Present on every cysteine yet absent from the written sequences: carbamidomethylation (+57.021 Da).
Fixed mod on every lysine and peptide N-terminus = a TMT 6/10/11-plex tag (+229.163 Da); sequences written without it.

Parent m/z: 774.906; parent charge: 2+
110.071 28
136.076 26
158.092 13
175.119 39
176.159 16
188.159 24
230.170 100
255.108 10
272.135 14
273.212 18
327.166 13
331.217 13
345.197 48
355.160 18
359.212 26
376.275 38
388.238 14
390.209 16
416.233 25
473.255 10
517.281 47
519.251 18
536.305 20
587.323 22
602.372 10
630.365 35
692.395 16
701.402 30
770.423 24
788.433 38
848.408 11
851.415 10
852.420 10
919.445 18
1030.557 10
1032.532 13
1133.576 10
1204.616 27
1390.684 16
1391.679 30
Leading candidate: DATIASLEETNR (0.99)
PTMs: only the fixed ones | Molecular formula: C61[13C]4H110N17[15N]O25 | Backbone bonds with an ion: 9 of 11 | Order not fixed by the main ion series: L7-E8, T10-N11
Annotation: 175.119 is y1, 390.209 is y3, 519.251 is y4, 848.408 is y7, 919.445 is y8, 1032.532 is y9, 1133.576 is y10, 1204.616 is y11, 345.197 is b1, 416.233 is b2, 517.281 is b3, 630.365 is b4, 701.402 is b5, 788.433 is b6, 1030.557 is b8, 158.092 is y1-NH3, 272.135 is y2-NH3, 770.423 is b6-H2O, 388.238 is a2, 602.372 is a4, 230.170 is whole tag

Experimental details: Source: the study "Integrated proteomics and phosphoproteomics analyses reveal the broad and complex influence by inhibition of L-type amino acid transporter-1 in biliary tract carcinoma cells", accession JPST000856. Sample: Homo sapiens. Recorded for this sample: strain: KKU-213; material: biliary tract cancer cells; extract: whole proteome. The digestion used trypsin. Instrument of acquisition: Q Exactive.